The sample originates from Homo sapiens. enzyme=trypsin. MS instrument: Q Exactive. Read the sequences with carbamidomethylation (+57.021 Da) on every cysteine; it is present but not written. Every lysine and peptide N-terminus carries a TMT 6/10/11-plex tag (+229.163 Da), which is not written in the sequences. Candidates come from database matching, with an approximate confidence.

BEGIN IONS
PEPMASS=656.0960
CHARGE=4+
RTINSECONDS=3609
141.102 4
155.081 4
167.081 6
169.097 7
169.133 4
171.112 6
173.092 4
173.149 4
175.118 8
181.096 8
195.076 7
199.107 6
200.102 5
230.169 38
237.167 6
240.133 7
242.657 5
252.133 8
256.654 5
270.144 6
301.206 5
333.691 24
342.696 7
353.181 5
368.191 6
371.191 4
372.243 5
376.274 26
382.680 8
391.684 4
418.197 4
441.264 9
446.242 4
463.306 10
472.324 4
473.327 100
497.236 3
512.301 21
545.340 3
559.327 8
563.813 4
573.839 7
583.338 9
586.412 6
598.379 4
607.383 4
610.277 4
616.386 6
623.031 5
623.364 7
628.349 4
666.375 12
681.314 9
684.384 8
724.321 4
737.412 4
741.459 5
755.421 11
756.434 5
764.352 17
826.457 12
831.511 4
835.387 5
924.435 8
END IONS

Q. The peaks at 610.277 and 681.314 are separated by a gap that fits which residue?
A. The gap is 71.037, which matches alanine (A), residue mass 71.037.

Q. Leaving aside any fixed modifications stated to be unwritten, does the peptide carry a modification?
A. Yes, it carries phosphorylation on S3.

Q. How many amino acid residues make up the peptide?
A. 23 residues long.

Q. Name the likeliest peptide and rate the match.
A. AAS[+79.9663]AATAAPTATPAAQESGTIPK - confident

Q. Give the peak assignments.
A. 376.274 (y1), 473.327 (y2), 237.167 (y2++), 586.412 (y3), 831.511 (y6), 301.206 (b1), 372.243 (b2), 610.277 (b4), 681.314 (b5), 924.435 (b8), 441.264 (b3-H3PO4), 512.301 (b4-H3PO4), 583.338 (b5-H3PO4), 684.384 (b6-H3PO4), 764.352 (b6-H2O), 755.421 (b7-H3PO4), 835.387 (b7-H2O), 826.457 (b8-H3PO4), 141.102 (AP-CO internal), 155.081 (AT-H2O internal), 169.097 (AP internal), 171.112 (PT-CO internal), 173.092 (AT internal), 181.096 (PT-H2O internal), 199.107 (PT internal), 200.102 (AQ internal), 240.133 (AAP internal), 252.133 (APT-H2O internal), 270.144 (APT internal), 368.191 (PAAQ internal), 371.191 (PTAT internal), 497.236 (PAAQE internal), 230.169 (whole tag)